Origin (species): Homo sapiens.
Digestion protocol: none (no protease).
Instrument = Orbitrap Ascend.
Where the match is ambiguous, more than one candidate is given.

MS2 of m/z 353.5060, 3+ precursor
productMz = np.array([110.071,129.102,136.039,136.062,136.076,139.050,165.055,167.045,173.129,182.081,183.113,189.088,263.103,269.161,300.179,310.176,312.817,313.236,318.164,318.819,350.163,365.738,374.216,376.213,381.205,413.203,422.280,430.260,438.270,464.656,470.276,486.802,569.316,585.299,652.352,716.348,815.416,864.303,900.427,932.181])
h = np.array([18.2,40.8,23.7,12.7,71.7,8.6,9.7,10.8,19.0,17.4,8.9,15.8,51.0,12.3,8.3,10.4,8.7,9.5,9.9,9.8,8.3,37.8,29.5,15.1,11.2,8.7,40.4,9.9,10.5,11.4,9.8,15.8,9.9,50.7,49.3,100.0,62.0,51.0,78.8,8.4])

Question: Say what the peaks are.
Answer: 716.348 -> y5; 136.076 -> imm. Y; 815.416 -> y6; 652.352 -> y5-CH4SO; 182.081 -> y1; 438.270 -> y3; 310.176 -> y2; 350.163 -> y5-NH3^2

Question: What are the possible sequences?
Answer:
- NEVMM[Oxidation]KKY (confidence 85%)
- NEVM[Oxidation]MKKY (confidence 10%)
Positional isomers that this scan does not fully resolve.

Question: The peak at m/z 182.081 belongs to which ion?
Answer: That peak, m/z 182.081, is y1: the last residue (Y), charge 1+.

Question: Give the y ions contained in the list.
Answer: y1, y2, y3, y5 and y6.

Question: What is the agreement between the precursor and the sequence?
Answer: The expected m/z is 353.5052, making the error +2.4 ppm.

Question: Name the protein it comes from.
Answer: Rab11 family-interacting protein 1 (RAB11FIP1, Q6WKZ4), residues 1206 to 1213.